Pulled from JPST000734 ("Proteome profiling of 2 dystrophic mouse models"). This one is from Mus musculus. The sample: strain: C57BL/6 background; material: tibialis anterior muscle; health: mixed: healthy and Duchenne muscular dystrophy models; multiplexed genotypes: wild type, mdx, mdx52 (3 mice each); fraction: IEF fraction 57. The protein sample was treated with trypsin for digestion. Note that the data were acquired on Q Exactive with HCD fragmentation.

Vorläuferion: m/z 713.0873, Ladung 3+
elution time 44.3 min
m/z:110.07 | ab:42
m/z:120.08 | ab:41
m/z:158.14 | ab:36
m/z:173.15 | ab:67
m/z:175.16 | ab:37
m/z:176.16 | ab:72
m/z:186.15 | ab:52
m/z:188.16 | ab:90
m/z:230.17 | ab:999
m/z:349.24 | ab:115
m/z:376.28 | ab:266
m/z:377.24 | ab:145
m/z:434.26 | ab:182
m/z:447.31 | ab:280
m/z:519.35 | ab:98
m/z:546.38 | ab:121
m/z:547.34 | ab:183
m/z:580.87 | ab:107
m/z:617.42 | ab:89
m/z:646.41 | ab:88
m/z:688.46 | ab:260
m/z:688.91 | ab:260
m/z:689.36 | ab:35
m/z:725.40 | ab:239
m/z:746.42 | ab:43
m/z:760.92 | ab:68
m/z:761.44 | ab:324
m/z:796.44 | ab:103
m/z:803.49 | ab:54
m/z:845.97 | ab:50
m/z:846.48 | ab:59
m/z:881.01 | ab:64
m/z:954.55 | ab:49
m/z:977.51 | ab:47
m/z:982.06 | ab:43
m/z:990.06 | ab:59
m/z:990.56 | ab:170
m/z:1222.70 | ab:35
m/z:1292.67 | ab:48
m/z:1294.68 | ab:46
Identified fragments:
* 376.28 = y1+ +K(tmt)
* 447.31 = y2+ +A
* 546.38 = y3+ +V
* 617.42 = y4+ +A
* 688.46 = y5+ +A
* 803.49 = y6+ +D
* 580.87 = y7++ +K(tmt)
* 688.91 = y9++ +SE
* 746.42 = y10++ +D
* 881.01 = y13++ +GLV
* 377.24 = b1+ +(tmt)-F
* 434.26 = b2+ +G
* 547.34 = b3+ +L
* 646.41 = b4+ +V
* 761.44 = b5+ +D
* 977.51 = b7+ +SE
* 725.40 = b9++ +K(tmt)D
* 760.92 = b10++ +A
* 796.44 = b11++ +A
* 845.97 = b12++ +V
* 349.24 = a1+
* 519.35 = a3+
* 689.36 = internal-DSEK(tmt)
* 120.08 = F immonium
* 230.17 = cleaved tag
* 846.48 = b12++ isotope
First choice: (tmt)-FGLVDSEK(tmt)DAAVAK(tmt)
Reliability: confident, 99%
Modifications: a TMT 6/10/11-plex tag on the N-terminus, a TMT 6/10/11-plex tag on K8 and a TMT 6/10/11-plex tag on K14
Molecular formula: C88[13C]12H164N19[15N]3O28
Calculated mass: 2136.2399 Da
Precursor mass error: +0.1 ppm
Species: Mus musculus
Neutral mass: 2136.240 Da
Order taken from the database: S6-E7